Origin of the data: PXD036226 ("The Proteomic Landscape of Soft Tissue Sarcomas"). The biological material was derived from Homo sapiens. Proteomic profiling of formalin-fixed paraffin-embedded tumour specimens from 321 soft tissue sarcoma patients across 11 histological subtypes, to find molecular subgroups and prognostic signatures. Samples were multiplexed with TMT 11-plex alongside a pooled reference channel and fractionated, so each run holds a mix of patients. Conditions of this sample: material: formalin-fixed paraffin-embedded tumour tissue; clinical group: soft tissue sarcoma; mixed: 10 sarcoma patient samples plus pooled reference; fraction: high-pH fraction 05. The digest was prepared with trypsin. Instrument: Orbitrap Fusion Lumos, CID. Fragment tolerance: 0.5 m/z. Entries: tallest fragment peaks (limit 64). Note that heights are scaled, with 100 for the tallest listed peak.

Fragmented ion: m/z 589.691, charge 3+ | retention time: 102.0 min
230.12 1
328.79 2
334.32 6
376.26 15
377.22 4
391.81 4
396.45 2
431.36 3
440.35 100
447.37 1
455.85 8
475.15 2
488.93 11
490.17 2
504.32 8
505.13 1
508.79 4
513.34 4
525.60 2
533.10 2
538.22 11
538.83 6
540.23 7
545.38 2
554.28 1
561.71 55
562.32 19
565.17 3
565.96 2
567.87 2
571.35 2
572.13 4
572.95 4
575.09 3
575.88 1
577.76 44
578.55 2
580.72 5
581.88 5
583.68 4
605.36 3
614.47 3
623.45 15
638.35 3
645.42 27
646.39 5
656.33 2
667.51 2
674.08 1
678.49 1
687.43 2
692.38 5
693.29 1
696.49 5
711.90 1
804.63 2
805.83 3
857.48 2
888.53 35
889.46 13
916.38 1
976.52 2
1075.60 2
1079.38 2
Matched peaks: {"623.45": "b9-H2O++", "376.26": "y1", "488.93": "b6++", "538.22": "b7++", "504.32": "y2", "692.38": "y4", "605.36": "y3", "976.52": "b6", "693.29": "y4 M+1", "505.13": "y2 M+1"}
Putative IDs: {"[+229.1629]-FLPEFLVSTQK[+229.1629]": 0.90}
Mods: a TMT 6/10/11-plex tag on the N-terminus and a TMT 6/10/11-plex tag on K11
Explained intensity: 14%
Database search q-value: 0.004